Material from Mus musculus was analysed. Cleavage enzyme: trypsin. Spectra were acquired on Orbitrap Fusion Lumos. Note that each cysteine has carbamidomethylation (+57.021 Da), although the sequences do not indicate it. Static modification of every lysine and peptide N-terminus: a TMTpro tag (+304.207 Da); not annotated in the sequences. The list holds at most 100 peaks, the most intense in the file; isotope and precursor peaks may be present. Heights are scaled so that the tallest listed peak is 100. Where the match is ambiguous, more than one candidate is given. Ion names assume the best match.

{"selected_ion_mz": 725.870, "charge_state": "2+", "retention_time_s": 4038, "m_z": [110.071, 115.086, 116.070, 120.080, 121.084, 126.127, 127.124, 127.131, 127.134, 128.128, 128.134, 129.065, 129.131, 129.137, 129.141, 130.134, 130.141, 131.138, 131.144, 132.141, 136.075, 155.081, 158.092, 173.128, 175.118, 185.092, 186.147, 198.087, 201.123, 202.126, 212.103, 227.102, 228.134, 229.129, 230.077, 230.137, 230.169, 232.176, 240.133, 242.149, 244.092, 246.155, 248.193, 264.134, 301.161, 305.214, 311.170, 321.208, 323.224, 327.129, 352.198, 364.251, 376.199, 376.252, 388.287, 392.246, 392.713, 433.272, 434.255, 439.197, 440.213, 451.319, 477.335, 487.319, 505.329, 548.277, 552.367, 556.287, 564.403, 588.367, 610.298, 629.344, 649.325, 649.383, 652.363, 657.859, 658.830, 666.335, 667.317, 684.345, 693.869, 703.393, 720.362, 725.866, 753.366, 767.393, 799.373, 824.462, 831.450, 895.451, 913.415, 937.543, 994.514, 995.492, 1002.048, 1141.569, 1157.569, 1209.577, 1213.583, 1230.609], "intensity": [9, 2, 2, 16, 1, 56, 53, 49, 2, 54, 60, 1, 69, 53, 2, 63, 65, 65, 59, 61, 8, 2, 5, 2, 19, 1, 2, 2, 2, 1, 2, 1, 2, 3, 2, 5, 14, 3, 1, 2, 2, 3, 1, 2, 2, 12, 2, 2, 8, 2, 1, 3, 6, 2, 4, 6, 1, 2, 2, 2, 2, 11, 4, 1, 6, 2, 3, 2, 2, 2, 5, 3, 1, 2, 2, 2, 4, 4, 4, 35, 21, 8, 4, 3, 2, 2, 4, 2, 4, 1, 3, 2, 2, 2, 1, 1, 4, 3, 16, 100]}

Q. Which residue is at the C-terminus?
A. Residue: arginine (R).

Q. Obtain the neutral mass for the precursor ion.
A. By the relation M = (m/z − 1.00728) × 2, M is 1449.725 Da.

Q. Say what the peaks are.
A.
  175.118 y1+ +R
  246.155 y2+ +A
  556.287 y4+ +YF
  684.345 y5+ +Q
  799.373 y6+ +D
  392.246 b1+ +S
  505.329 b2+ +L
  652.363 b3+ +M[Oxidation]
  767.393 b4+ +D
  895.451 b5+ +Q
  158.092 y1-NH3+
  229.129 y2-NH3+
  376.199 y3-NH3+
  667.317 y5-NH3+
  995.492 y8-CH4SO+
  487.319 b2-H2O+
  588.367 b3-CH4SO+
  703.393 b4-CH4SO+
  831.450 b5-CH4SO+
  994.514 b6-CH4SO+
  364.251 a1+
  477.335 a2+
  693.869 prec-CH4SO++
  725.866 prec++
  439.197 internal-QYF
  120.080 imm F
  136.075 imm Y
  305.214 intact tag
  126.127 reporter ion
  127.124 reporter ion
  127.131 reporter ion
  127.134 reporter ion
  128.128 reporter ion
  128.134 reporter ion
  129.131 reporter ion
  129.137 reporter ion
  129.141 reporter ion
  130.134 reporter ion
  130.141 reporter ion
  131.138 reporter ion
  131.144 reporter ion
  132.141 reporter ion
  121.084 imm F isotope

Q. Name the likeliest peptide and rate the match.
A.
1. SLM[Oxidation]DQYFAR | almost certain